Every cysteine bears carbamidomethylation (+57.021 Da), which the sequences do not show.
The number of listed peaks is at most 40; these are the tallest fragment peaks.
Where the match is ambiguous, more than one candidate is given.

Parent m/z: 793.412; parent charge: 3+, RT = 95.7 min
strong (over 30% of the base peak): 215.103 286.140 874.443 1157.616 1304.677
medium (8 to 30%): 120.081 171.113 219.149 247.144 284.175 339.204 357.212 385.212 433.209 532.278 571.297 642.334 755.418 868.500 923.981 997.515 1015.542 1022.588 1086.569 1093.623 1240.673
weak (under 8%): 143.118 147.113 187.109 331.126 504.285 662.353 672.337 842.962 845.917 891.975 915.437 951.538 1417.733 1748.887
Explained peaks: imm. F = 120.081; AV-CO internal = 143.118; y1 = 147.113; AV internal = 171.113; a2 = 187.109; b2 = 215.103; VF-CO internal = 219.149; VF internal = 247.144; y2 = 284.175; b3 = 286.140; GTGD internal = 331.126; a4 = 357.212; b4 = 385.212; DAVF internal = 433.209; a5 = 504.285; b5 = 532.278; y4 = 571.297; y5 = 642.334; y6 = 755.418; y7 = 868.500; y16++ = 874.443; y17-CH4SO++ = 891.975; y17++ = 923.981; y8-CH4SO = 951.538; y18++ = 997.515; y8 = 1015.542; y9 = 1086.569; y10 = 1157.616; y11 = 1304.677
Leading candidate: VDAVFVGTGDLFAAM[Oxidation]LLAWTHK - 0.99
Chemical formula: C111H168N26O30S
Theoretical neutral mass: 2377.2140 Da
Share of listed intensity explained: 88%
Organism: Homo sapiens
Residues the ladder does not order: V1-D2, G7-L11, W19-T20

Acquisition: The sample originates from Homo sapiens. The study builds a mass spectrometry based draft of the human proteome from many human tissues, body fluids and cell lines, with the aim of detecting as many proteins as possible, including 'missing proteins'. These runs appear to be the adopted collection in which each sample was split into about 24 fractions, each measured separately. The protease here was trypsin. The fragments were produced by HCD.